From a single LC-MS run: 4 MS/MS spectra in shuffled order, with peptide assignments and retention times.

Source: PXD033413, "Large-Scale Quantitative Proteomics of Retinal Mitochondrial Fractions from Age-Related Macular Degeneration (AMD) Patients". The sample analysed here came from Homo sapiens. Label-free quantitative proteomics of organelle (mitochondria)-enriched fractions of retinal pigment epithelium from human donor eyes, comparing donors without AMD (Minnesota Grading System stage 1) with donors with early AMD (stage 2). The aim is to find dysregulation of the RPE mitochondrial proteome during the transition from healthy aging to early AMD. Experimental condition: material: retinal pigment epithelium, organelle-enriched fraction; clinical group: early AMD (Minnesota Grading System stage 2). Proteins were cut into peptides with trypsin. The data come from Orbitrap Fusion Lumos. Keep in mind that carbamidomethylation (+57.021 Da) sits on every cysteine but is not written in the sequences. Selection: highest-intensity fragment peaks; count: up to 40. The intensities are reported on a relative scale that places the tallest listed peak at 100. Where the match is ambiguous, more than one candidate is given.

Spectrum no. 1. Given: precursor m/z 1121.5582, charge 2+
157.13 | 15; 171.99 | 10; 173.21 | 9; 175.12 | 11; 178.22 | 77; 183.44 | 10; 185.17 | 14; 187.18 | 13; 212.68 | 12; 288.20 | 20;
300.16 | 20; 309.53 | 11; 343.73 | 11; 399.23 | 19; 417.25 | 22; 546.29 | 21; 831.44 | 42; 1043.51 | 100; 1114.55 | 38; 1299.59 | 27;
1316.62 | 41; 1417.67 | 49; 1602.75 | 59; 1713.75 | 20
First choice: LVEGLQGQTW[Oxidation]APDWVEELR
Probability correct: 90%
Annotated peaks: 175.12 y1, 185.17 a2, 288.20 y2, 300.16 EGL internal, 399.23 b4, 417.25 y3, 546.29 y4, 831.44 y6, 1043.51 y8, 1114.55 y9, 1299.59 y10-NH3, 1316.62 y10, 1417.67 y11, 1602.75 y13
RT: 124.1 min

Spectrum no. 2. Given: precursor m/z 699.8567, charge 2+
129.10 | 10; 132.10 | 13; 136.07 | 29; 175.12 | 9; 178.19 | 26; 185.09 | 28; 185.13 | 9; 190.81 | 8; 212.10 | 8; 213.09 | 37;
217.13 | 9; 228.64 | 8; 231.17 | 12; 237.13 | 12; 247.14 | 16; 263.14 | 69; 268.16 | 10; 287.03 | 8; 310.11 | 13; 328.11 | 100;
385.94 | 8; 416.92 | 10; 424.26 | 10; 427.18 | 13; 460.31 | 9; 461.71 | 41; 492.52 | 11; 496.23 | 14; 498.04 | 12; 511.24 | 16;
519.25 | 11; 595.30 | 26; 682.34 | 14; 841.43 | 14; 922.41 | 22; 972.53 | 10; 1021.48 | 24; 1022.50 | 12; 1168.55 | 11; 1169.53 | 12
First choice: DPDVNMLHVFVL
Probability correct: 99%
Annotated peaks: 132.10 y1, 185.09 a2, 213.09 b2, 231.17 y2, 237.13 HV internal, 247.14 VF internal, 310.11 b3-H2O, 328.11 b3, 427.18 b4, 461.71 b8²⁺, 496.23 NMLH internal, 511.24 b9²⁺, 922.41 b8, 972.53 y8, 1021.48 b9, 1168.55 b10
RT: 141.9 min

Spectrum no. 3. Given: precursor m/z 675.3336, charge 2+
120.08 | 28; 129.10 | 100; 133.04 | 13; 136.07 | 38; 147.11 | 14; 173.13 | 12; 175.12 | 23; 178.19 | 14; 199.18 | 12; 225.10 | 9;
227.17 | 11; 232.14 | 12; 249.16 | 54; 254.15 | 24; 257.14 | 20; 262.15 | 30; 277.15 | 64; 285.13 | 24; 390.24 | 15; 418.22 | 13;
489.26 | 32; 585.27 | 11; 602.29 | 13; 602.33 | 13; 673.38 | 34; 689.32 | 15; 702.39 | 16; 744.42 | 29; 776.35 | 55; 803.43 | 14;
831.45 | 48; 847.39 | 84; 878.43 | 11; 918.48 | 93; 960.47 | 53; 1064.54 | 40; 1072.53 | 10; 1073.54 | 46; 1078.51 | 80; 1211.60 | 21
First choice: ASICSSAAIAWGR
Probability correct: 99%
Annotated peaks: 133.04 immonium C(cam), 175.12 y1, 232.14 y2, 254.15 b3-H2O, 418.22 y3, 489.26 y4, 673.38 y6, 744.42 y7, 831.45 y8, 918.48 y9, 1078.51 y10
RT: 62.3 min

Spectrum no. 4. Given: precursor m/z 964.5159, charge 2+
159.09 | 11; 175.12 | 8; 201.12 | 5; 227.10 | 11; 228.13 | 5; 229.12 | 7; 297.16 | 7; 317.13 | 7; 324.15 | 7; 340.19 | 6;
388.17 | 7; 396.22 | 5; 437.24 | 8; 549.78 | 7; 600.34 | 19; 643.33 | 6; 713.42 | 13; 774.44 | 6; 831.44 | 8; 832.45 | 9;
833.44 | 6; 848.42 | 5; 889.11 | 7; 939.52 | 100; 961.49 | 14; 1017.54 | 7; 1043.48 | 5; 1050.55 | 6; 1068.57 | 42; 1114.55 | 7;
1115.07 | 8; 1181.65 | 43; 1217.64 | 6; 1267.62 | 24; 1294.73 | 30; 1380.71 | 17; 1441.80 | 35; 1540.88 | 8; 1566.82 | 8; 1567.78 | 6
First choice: AVGCVFLLEPELPGSALR
Probability correct: 99%
Annotated peaks: 175.12 y1, 227.10 EP internal, 228.13 b3, 317.13 VGC internal, 340.19 LEP internal, 388.17 b4, 437.24 PELP internal, 600.34 y6, 713.42 y7, 939.52 y9, 1050.55 y10-H2O, 1068.57 y10, 1181.65 y11, 1294.73 y12, 1441.80 y13, 1540.88 y14
RT: 138.5 min